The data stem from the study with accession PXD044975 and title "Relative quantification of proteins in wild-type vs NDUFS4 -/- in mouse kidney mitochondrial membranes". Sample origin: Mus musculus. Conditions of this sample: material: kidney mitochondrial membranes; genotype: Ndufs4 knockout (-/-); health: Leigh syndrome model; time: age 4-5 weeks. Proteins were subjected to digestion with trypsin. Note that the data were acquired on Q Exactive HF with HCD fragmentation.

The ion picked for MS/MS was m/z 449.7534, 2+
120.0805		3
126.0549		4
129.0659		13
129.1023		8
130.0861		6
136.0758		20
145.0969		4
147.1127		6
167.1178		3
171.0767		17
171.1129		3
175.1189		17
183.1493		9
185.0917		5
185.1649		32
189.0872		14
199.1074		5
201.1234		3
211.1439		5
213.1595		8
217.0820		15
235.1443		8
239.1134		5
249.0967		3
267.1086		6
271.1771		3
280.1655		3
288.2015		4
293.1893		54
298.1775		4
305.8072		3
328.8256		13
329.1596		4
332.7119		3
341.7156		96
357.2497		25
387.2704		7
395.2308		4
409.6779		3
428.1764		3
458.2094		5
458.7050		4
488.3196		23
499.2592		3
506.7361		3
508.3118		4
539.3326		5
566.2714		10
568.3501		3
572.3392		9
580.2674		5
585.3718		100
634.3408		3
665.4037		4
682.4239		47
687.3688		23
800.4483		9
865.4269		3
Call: TDPPTVIR
Posterior probability: 99%
Modifications: none
Molecular formula: C39H67N11O13
Theoretical neutral mass: 897.4920 Da
Bond coverage: 6 of 7
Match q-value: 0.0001
Protein: Low-density lipoprotein receptor-related protein 2 (Lrp2, A2ARV4)
Position in protein: 2311-2318
Residues the ladder does not order: T1-D2
Fragment assignments:
175.1189: y1
288.2015: y2
387.2704: y3
488.3196: y4
585.3718: y5
293.1893: y5 2+
682.4239: y6
341.7156: y6 2+
217.0820: b2
271.1771: y2-NH3
568.3501: y5-NH3
665.4037: y6-NH3
332.7119: y6-H2O 2+
189.0872: a2
171.1129: internal-PT-CO
185.1649: internal-VI-CO
199.1074: internal-PT
201.1234: internal-TV
213.1595: internal-VI
280.1655: internal-PTV-H2O
298.1775: internal-PTV
395.2308: internal-PPTV
508.3118: internal-PPTVI